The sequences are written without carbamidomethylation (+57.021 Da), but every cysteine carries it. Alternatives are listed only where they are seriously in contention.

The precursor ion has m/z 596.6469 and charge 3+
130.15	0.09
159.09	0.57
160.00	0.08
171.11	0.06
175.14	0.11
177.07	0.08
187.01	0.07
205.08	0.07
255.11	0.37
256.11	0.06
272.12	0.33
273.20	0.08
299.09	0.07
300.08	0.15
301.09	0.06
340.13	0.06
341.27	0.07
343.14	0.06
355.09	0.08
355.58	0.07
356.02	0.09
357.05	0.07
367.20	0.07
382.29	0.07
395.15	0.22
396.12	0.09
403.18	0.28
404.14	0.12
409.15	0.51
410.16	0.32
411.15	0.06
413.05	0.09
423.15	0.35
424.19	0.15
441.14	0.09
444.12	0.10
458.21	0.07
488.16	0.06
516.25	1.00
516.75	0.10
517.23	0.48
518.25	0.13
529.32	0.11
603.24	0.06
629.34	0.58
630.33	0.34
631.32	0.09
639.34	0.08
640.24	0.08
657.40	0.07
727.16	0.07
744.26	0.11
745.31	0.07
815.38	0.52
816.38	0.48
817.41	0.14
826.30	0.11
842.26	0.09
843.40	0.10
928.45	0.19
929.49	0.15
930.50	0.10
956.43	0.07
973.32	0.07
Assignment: GFGAQNEGVLWLLMPR
Assignment confidence: 99%
Competing matches: none
Modifications: none | Chemical formula: C82H126N22O21S | Calculated monoisotopic mass: 1786.9189 Da | Mass error: +0.0 ppm | Bond coverage: 8 of 15 | Protein match: Uncharacterized protein (Tery_1093, Q116W5) | Location: 371-386 | Organism: Trichodesmium erythraeum | Observed mass: 1786.919 Da | Order not shown by the fragments: G1-F2, G3-V9
Annotated peaks: 175.14 y1, 272.12 y2, 403.18 y3, 516.25 y4, 629.34 y5, 815.38 y6, 928.45 y7, 205.08 b2, 973.32 b10, 255.11 y2-NH3, 187.01 b2-H2O, 444.12 b5-NH3, 744.26 b8-NH3, 956.43 b10-NH3, 177.07 a2, 159.09 immonium W, 745.31 b8-NH3 isotope

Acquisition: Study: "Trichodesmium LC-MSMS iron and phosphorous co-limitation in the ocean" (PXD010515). Source species: Trichodesmium erythraeum IMS101. Sample details: strain: IMS101. Cleaved with trypsin. The measurements were made on Orbitrap Fusion. Fragment masses are of low resolution, good to about 0.5 m/z.